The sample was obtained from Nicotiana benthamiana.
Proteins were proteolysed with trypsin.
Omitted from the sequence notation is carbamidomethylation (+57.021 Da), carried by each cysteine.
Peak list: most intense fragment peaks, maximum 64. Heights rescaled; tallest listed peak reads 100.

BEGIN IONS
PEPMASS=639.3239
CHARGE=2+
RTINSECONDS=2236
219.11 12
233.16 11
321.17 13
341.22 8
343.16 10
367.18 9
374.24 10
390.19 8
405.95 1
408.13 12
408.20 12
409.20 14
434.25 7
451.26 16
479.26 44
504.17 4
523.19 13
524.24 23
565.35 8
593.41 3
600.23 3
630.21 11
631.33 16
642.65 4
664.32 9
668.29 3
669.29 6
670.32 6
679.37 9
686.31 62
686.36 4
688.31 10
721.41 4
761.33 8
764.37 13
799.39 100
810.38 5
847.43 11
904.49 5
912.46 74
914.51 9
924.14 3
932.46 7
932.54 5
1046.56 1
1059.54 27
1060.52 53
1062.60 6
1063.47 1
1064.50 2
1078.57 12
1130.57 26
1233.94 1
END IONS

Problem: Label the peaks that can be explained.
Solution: 799.39 (y7), 912.46 (y8), 686.31 (y6), 479.26 (b4), 1059.54 (y9), 1130.57 (y10), 321.17 (y3), 408.20 (y4), 374.24 (int. FIL), 390.19 (y4-18), 668.29 (y6-18)

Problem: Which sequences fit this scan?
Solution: FAFILYDSSSK - 99%

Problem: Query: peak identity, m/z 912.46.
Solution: The ion y8 accounts for m/z 912.46: the last 8 residues (ILYDSSSK), charge 1+.

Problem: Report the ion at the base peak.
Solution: m/z 799.39 corresponds to y7, i.e. the last 7 residues (LYDSSSK), charge 1+.